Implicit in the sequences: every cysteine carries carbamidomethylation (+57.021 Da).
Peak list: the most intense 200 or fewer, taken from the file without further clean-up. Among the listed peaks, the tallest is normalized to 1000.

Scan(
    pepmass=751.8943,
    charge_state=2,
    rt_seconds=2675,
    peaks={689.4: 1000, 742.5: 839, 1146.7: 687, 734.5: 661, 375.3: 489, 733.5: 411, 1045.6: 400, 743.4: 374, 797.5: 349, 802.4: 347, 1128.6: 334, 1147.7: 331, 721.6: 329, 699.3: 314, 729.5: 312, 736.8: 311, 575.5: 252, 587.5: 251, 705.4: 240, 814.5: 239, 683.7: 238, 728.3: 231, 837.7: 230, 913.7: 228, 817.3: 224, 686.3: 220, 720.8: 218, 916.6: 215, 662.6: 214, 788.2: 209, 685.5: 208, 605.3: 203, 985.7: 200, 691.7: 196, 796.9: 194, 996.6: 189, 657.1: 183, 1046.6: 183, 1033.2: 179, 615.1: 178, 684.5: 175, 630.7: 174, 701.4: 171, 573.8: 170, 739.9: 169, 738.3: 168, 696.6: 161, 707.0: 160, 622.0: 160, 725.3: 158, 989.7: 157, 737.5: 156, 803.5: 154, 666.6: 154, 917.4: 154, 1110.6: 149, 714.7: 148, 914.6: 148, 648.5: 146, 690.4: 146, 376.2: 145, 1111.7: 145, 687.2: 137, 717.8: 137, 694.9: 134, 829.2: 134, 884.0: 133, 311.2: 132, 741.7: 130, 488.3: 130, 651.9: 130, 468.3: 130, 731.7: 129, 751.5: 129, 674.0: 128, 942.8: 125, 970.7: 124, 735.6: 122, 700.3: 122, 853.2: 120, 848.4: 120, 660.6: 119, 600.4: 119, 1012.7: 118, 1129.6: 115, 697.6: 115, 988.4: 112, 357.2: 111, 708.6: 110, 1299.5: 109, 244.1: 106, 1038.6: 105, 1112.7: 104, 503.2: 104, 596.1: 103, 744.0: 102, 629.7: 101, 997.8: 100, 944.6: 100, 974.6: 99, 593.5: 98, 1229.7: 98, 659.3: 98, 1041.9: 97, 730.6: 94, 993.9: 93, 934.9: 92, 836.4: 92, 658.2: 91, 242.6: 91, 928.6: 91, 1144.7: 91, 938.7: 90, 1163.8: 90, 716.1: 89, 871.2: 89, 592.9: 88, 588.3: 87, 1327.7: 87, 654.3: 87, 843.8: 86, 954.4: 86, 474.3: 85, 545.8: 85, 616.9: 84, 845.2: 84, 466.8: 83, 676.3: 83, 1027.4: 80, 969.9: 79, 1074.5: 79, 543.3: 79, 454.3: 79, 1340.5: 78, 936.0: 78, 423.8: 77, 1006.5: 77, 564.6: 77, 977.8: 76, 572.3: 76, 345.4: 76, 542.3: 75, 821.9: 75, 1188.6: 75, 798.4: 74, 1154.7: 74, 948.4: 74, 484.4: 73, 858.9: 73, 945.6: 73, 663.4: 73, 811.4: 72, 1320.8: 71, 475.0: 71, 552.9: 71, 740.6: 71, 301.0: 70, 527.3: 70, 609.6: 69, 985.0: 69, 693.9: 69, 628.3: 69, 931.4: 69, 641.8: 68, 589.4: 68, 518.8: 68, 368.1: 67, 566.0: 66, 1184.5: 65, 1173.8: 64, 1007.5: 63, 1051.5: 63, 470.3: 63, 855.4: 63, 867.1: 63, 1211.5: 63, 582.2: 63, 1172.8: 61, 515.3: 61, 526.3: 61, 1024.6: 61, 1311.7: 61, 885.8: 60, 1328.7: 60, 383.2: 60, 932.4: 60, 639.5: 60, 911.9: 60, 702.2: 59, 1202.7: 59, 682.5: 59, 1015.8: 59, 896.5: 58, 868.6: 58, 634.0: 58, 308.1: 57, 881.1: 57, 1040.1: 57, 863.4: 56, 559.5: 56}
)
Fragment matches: y3 +SLR at 375.3 | y4 +I at 488.3 | y5 +S at 575.5 | y6 +N at 689.4 | y7 +I at 802.4 | y8 +N at 916.6 | y9 +E at 1045.6 | y10 +T at 1146.7 | b3 +GDA at 244.1 | b4 +I at 357.2 | b7 +TEN at 701.4 | b8 +I at 814.5 | b9 +N at 928.6 | b11 +SI at 1128.6 | b13 +SL at 1328.7 | b11-H2O at 1110.6 | b13-NH3 at 1311.7 | prec-H2O^2 at 742.5 | y3 iso1 at 376.2 | y6 iso1 at 690.4 | b7 iso1 at 702.2 | y7 iso1 at 803.5 | y8 iso1 at 917.4 | y9 iso1 at 1046.6 | y10 iso1 at 1147.7
Call: GDAITENINSISLR (0.99)
Calculated monoisotopic mass: 1501.7736 Da
Precursor error: +0.3 ppm
Share of listed intensity explained: 25%
Cleavages seen: 10 of 13
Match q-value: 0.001
Observed mass: 1501.774 Da
Termini: one end was not made by the enzyme
Residues the ladder does not order: G1-A3, S12-L13

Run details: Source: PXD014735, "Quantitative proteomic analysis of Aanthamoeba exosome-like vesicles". Organism: Acanthamoeba castellanii. Experimental condition: strain: ATCC 30010; material: extracellular vesicles from culture supernatant; medium: PYG medium (proteose peptone yeast extract glucose); extract: exosome-like vesicle protein, trypsin digest, desalted. Proteins were digested with trypsin. Fragment spectra were generated by CID and measured on LTQ Orbitrap. Low-resolution MS/MS; allow 0.5 m/z on fragment masses.